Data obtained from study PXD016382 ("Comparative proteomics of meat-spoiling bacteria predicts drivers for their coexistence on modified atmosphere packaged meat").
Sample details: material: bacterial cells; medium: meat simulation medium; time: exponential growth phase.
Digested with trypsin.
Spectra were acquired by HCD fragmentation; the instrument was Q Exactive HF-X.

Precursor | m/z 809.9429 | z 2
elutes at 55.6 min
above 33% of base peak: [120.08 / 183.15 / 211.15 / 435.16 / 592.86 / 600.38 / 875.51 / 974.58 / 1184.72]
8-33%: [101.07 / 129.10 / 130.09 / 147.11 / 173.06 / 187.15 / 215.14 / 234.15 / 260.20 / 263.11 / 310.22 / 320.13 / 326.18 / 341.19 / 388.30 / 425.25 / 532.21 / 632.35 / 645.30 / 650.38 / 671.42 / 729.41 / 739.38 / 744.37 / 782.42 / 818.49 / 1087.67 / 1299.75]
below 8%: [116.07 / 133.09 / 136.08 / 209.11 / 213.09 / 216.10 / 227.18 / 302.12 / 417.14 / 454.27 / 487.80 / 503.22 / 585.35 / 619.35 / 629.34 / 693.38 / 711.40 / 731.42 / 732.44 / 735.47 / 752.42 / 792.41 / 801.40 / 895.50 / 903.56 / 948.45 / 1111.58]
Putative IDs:
1. DGFDPIVGFAPDKLK: 0.99
Modifications: none
Elemental formula: C76H115N17O22
Calculated monoisotopic mass: 1617.8403 Da
Error: +19.1 ppm
Backbone bonds with an ion: 13 of 14
Organism: Brochothrix thermosphacta
Observed mass: 1617.871 Da
Assignments: {"120.08": "Imm-F", "129.10": "y1-H2O", "130.09": "y1-NH3", "147.11": "y1", "173.06": "b2", "183.15": "internal PI-CO", "211.15": "internal PI", "213.09": "internal DP", "260.20": "y2", "263.11": "internal FD", "302.12": "b3-H2O", "310.22": "internal PIV", "320.13": "b3", "326.18": "internal DPI", "341.19": "internal PDK", "388.30": "y3", "425.25": "internal DPIV", "435.16": "b4", "454.27": "internal PDKL", "487.80": "y9++", "532.21": "b5", "585.35": "internal PIVGFA", "592.86": "y11++", "600.38": "y5", "645.30": "b6", "650.38": "y12++", "671.42": "y6", "744.37": "b7", "752.42": "y14++", "818.49": "y7", "875.51": "y8", "948.45": "b9", "974.58": "y9", "1087.67": "y10", "1184.72": "y11", "1299.75": "y12"}
Apparently also in the isolation window: KFDAAVVANADNTSELYSQAVSK [z=3] - y2 234.15, y6 619.35, b6 632.35, b7 731.42, y7 782.42, y8 895.50, y10 1111.58